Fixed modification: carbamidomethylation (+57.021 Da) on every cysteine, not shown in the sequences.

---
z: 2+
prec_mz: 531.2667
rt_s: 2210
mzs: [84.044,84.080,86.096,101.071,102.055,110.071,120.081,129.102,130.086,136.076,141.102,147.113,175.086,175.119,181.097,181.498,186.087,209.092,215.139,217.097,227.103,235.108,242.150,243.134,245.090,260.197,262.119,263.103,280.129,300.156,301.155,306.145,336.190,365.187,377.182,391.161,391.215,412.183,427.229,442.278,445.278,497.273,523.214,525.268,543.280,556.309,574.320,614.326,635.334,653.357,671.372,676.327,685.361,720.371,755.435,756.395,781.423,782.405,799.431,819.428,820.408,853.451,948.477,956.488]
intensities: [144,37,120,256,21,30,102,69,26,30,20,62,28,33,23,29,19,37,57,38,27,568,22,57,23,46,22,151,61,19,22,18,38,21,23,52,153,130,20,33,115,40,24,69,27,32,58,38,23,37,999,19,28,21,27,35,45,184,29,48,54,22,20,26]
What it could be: {"DFQPEGQLK": 0.99}
Mods: none
Monoisotopic mass: 1060.5189 Da
Share of listed intensity explained: 78%
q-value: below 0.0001
Source protein: Histidine acid phosphatase superfamily protein (TGME49_308950, A0A125YWE2)
Species: Toxoplasma gondii
Precursor neutral mass: 1060.519 Da
Order not fixed by the main ion series: D1-F2, G6-Q7
Ions assigned: 84.04 immonium E-H2O; 84.08 immonium K-NH3; 86.10 immonium L/I; 101.07 immonium Q; 102.06 immonium E; 120.08 immonium F; 129.10 y1-H2O; 130.09 y1-NH3; 147.11 y1; 186.09 internal GQ; 209.09 internal PE-H2O; 227.10 internal PE; 235.11 a2; 242.15 internal QL; 245.09 b2-H2O; 260.20 y2; 263.10 b2; 336.19 y6²⁺; 391.16 b3; 391.22 y7-H2O²⁺; 412.18 internal QPEG; 445.28 y4; 525.27 internal PEGQL; 556.31 y5-H2O; 574.32 y5; 653.36 y6-H2O; 671.37 y6; 781.42 y7-H2O; 782.41 y7-NH3; 799.43 y7

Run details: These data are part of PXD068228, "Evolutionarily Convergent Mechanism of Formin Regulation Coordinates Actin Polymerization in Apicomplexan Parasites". Species of origin: Toxoplasma gondii ME49. The sample: strain: ME49; extract: in-gel tryptic digest. enzyme=trypsin. The instrument used was Orbitrap Eclipse.